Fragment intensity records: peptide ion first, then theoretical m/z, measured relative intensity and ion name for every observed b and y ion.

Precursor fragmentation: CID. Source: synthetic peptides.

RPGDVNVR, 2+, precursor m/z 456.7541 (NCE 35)
175.119=19 [y1]
254.161=16 [b2]
274.187=1 [y2]
311.183=3 [b3]
320.164=3 [b6²⁺]
369.698=3 [b7²⁺]
378.704=17 [y7²⁺]
388.230=3 [y3]
426.210=84 [b4]
487.299=100 [y4]
525.278=4 [b5]
602.326=3 [y5]
639.321=17 [b6]
659.347=18 [y6]
738.389=21 [b7]
756.400=44 [y7]

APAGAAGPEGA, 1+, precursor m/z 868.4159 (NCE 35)
297.156=8 [b4]
368.193=21 [b5]
373.172=29 [y4]
430.193=38 [y5]
439.230=55 [b6]
496.251=55 [b7]
501.230=49 [y6]
572.267=15 [y7]
593.304=14 [b8]
629.289=38 [y8]
700.326=45 [y9]
722.347=100 [b9]
779.368=66 [b10]
797.379=34 [y10]

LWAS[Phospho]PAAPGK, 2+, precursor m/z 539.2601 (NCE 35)
204.134=5 [y2]
300.171=51 [b2]
301.187=100 [y3]
354.160=2 [y7²⁺]
371.208=8 [b3]
372.224=15 [y4]
389.678=1 [y8²⁺]
443.261=5 [y5]
482.718=17 [y9²⁺]
635.259=1 [b5]
706.296=5 [b6]
707.312=15 [y7]
777.333=14 [b7]
778.349=97 [y8]
931.407=3 [b9]
964.429=2 [y9]

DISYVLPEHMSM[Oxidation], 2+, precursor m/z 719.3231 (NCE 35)
229.118=2 [b2]
316.150=2 [b3]
479.214=5 [b4]
480.220=1 [y8²⁺]
521.185=3 [y4]
561.752=3 [y9²⁺]
578.282=26 [b5]
605.268=14 [y10²⁺]
650.227=1 [y5]
691.366=42 [b6]
747.280=100 [y6]
860.364=47 [y7]
959.432=18 [y8]
1054.520=1 [b9]
1122.496=3 [y9]
1185.561=2 [b10]
1209.528=5 [y10]
1272.593=4 [b11]

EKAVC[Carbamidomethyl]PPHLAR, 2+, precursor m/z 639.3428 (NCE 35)
246.156=2 [y2]
258.145=9 [b2]
329.182=9 [b3]
345.706=2 [y6²⁺]
359.240=2 [y3]
425.721=4 [y7²⁺]
428.250=11 [b4]
475.255=2 [y8²⁺]
496.299=2 [y4]
510.774=8 [y9²⁺]
516.768=62 [b9²⁺]
552.287=2 [b10²⁺]
574.821=15 [y10²⁺]
588.281=16 [b5]
593.352=9 [y5]
690.405=100 [y6]
850.435=71 [y7]
919.445=2 [b8]
949.504=25 [y8]
1020.541=32 [y9]
1032.530=2 [b9]
1103.567=5 [b10]

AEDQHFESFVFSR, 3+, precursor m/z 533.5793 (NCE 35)
175.119=1 [y1]
201.087=8 [b2]
254.648=5 [y4²⁺]
262.151=4 [y2]
316.114=3 [b3]
328.182=3 [y5²⁺]
364.654=1 [b6²⁺]
371.698=2 [y6²⁺]
409.219=55 [y3]
429.175=10 [b7²⁺]
436.219=1 [y7²⁺]
444.173=1 [b4]
472.691=8 [b8²⁺]
508.288=36 [y4]
509.753=13 [y8²⁺]
546.225=13 [b9²⁺]
578.283=6 [y9²⁺]
581.231=8 [b5]
595.759=24 [b10²⁺]
642.312=7 [y10²⁺]
655.356=9 [y5]
669.293=3 [b11²⁺]
699.826=100 [y11²⁺]
728.300=2 [b6]
742.388=12 [y6]
764.347=10 [y12²⁺]
857.342=5 [b7]
871.431=2 [y7]
944.374=4 [b8]
1091.443=5 [b9]

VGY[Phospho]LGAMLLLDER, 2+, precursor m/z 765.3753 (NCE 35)
304.162=40 [y2]
379.724=2 [y6²⁺]
400.127=44 [b3]
419.188=34 [y3]
513.211=34 [b4]
532.273=56 [y4]
570.232=10 [b5]
641.269=20 [b6]
645.357=79 [y5]
687.330=26 [y11²⁺]
715.841=34 [y12²⁺]
758.441=50 [y6]
772.310=12 [b7]
885.394=50 [b8]
889.481=54 [y7]
960.518=28 [y8]
998.478=50 [b9]
1017.540=100 [y9]
1111.562=33 [b10]
1130.624=39 [y10]
1226.589=27 [b11]
1355.632=9 [b12]
1373.653=3 [y11]
1430.675=2 [y12]

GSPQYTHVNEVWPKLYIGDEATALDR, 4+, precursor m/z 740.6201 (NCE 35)
242.114=1 [b3]
288.161=4 [y5²⁺]
290.146=5 [y2]
370.172=1 [b4]
403.230=25 [y3]
445.714=3 [y8²⁺]
474.267=28 [y4]
488.928=3 [y13³⁺]
492.730=3 [b9²⁺]
521.279=3 [y14³⁺]
530.767=4 [y10²⁺]
533.235=3 [b5]
541.935=4 [b14³⁺]
557.252=9 [b10²⁺]
575.315=44 [y5]
579.630=4 [b15³⁺]
583.305=1 [y15³⁺]
606.786=15 [b11²⁺]
612.299=5 [y11²⁺]
616.328=5 [y16³⁺]
634.283=5 [b6]
646.352=23 [y6]
659.342=7 [y17³⁺]
668.841=11 [y12²⁺]
671.679=4 [b17³⁺]
690.686=11 [b18³⁺]
697.357=17 [y18³⁺]
729.029=27 [b19³⁺]
730.379=12 [y19³⁺]
732.888=65 [y13²⁺]
771.342=4 [b7]
772.043=100 [b20³⁺]
775.394=7 [y7]
776.066=5 [y20³⁺]
781.415=17 [y14²⁺]
795.722=12 [b21³⁺]
809.748=5 [y21³⁺]
812.399=7 [b14²⁺]
829.404=41 [b22³⁺]
853.083=9 [b23³⁺]
864.103=8 [y22³⁺]
868.941=8 [b15²⁺]
870.410=7 [b8]
874.454=16 [y15²⁺]
890.421=39 [y8]
906.789=11 [y23³⁺]
923.989=13 [y16²⁺]
929.120=12 [b25³⁺]
939.140=15 [y24³⁺]
947.443=11 [y9]
950.473=13 [b16²⁺]
968.151=7 [y25³⁺]
984.453=3 [b9]
988.510=13 [y17²⁺]
1007.015=13 [b17²⁺]
1035.526=9 [b18²⁺]
1045.531=5 [y18²⁺]
1060.527=3 [y10]
1093.039=13 [b19²⁺]
1095.066=3 [y19²⁺]
1113.496=3 [b10]
1157.561=9 [b20²⁺]
1193.079=5 [b21²⁺]
1212.564=4 [b11]
1214.119=3 [y21²⁺]
1335.664=1 [b24²⁺]
1398.644=3 [b12]

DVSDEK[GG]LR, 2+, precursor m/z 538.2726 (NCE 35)
175.119=6 [y1]
215.103=20 [b2]
288.203=13 [y2]
302.135=5 [b3]
330.195=2 [y4²⁺]
387.709=2 [y5²⁺]
417.162=4 [b4]
431.225=100 [y6²⁺]
480.759=29 [y7²⁺]
530.341=16 [y3]
546.204=2 [b5]
659.383=20 [y4]
774.410=21 [y5]
788.342=5 [b6]
861.442=89 [y6]
901.426=8 [b7]

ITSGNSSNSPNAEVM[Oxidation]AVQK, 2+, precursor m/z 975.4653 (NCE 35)
275.171=2 [y2]
374.240=5 [y3]
445.277=11 [y4]
473.235=4 [b5]
560.267=3 [b6]
592.312=26 [y5]
595.298=2 [y11²⁺]
647.299=3 [b7]
691.381=23 [y6]
695.835=1 [y13²⁺]
739.351=3 [y14²⁺]
761.342=11 [b8]
796.373=6 [y15²⁺]
820.423=30 [y7]
824.883=8 [y16²⁺]
848.374=18 [b9]
868.399=40 [y17²⁺]
891.460=12 [y8]
918.923=7 [y18²⁺]
945.427=2 [b10]
1005.503=4 [y9]
1059.470=5 [b11]
1102.556=100 [y10]
1130.507=6 [b12]
1189.588=45 [y11]
1259.550=8 [b13]
1303.631=20 [y12]
1358.618=9 [b14]
1390.663=17 [y13]
1477.695=13 [y14]
1505.654=4 [b15]
1576.691=3 [b16]
1591.738=2 [y15]
1675.759=13 [b17]
1803.818=3 [b18]

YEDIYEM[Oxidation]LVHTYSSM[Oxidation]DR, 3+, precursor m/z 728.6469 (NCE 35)
293.113=11 [b2]
408.140=16 [b3]
506.711=7 [y8²⁺]
521.224=7 [b4]
524.213=2 [y4]
556.245=3 [y9²⁺]
611.245=11 [y5]
612.788=4 [y10²⁺]
655.292=3 [b10²⁺]
684.288=5 [b5]
686.305=10 [y11²⁺]
705.816=4 [b11²⁺]
750.827=18 [y12²⁺]
774.309=4 [y6]
787.348=3 [b12²⁺]
813.330=2 [b6]
830.864=3 [b13²⁺]
832.358=77 [y13²⁺]
875.356=2 [y7]
888.900=23 [y14²⁺]
946.414=100 [y15²⁺]
947.897=18 [b15²⁺]
960.366=2 [b7]
1010.935=8 [y16²⁺]
1012.415=4 [y8]
1073.450=1 [b8]
1172.518=4 [b9]